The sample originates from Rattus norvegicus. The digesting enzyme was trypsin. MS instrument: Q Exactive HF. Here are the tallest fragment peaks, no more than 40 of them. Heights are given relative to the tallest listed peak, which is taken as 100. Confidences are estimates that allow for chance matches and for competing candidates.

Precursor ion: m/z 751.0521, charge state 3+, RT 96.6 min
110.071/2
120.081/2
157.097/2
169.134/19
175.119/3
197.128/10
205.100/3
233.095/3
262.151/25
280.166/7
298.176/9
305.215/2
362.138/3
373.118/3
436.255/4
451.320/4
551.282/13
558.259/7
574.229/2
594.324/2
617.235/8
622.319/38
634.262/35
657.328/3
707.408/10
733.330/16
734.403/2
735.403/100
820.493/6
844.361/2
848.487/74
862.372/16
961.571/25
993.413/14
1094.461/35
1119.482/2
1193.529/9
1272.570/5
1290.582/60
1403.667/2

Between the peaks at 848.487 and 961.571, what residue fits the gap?
Peak-to-peak difference 113.084; matches leucine or isoleucine (L/I), residue mass 113.084.

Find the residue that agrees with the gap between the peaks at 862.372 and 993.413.
The spacing comes out at 131.041. That corresponds to methionine (M), residue mass 131.040.

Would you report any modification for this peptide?
Yep: a TMTpro tag on the N-terminus and carbamidomethylation on C14.

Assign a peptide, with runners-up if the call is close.
[+304.2071]-MDALIIPVTMEVPC[+57.0215]DSR
ID confidence: high, 99%

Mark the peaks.
y1 = 175.12 | y2 = 262.15 | y5 = 634.26 | y6 = 733.33 | y7 = 862.37 | y8 = 993.41 | y9 = 1094.46 | y10 = 1193.53 | y11 = 1290.58 | y12 = 1403.67 | b1 = 436.26 | b2 = 551.28 | b3 = 622.32 | b4 = 735.40 | b5 = 848.49 | b6 = 961.57 | y5-NH3 = 617.24 | y7-H2O = 844.36 | y11-H2O = 1272.57 | a3 = 594.32 | a4 = 707.41 | a5 = 820.49 | int. PV-CO = 169.13 | int. PV = 197.13 | int. TM-CO = 205.10 | int. TM = 233.10 | int. PVT-H2O = 280.17 | int. PVT = 298.18 | int. TME = 362.14 | int. PC[+57.0215]D = 373.12 | int. PVTME = 558.26 | int. PVTMEV = 657.33 | whole tag = 305.22